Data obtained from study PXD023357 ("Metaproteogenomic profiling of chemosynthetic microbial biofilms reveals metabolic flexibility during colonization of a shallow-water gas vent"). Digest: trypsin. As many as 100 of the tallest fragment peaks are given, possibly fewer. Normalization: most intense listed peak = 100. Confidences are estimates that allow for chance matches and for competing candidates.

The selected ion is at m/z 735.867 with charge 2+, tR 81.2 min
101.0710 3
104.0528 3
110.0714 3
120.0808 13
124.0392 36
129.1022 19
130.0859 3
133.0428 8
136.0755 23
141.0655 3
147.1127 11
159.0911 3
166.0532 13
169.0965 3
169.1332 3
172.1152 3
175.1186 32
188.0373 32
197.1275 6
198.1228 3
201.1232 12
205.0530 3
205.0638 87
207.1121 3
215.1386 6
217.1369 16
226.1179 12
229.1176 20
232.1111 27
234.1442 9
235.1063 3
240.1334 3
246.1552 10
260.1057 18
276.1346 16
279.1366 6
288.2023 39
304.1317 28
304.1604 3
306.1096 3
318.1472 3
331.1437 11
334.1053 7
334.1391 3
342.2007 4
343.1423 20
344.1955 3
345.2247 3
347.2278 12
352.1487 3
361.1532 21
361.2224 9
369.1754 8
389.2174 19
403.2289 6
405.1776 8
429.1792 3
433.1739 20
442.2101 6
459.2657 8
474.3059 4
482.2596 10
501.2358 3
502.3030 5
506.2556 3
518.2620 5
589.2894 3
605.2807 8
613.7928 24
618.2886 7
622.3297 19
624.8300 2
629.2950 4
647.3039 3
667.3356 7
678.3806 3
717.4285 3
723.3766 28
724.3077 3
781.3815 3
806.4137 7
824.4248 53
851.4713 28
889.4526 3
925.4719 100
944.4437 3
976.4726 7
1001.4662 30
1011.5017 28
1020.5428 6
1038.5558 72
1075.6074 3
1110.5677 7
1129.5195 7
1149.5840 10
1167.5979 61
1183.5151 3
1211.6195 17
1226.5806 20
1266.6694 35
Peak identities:
immonium M	104.0528
immonium Y	136.0755
b2-64	141.0655
y1	175.1186
internal-LT-18	197.1275
internal-VE-28	201.1232
b2	205.0638
internal-LT	215.1386
internal-VE	229.1176
b3-64	240.1334
y2	246.1552
a3	276.1346
b3	304.1317
internal-VEL	342.2007
y3	345.2247
b4-64	369.1754
a4	405.1776
b4	433.1739
y4	459.2657
b5-64	482.2596
y5	622.3297
y11-18^2	624.8300
b6-18	629.2950
b6	647.3039
y6	723.3766
y7-18	806.4137
y7	824.4248
y8	925.4719
y9-18	1020.5428
y9	1038.5558
y10-18	1149.5840
y10	1167.5979
y11	1266.6694
Peptide candidates: {"GM[Oxidation]VELTTTYNVAR": "99%"}
Mods: oxidation on M2 | Monoisotopic mass: 1469.7184 Da | Intensity explained: 52% | Observed mass: 1469.719 Da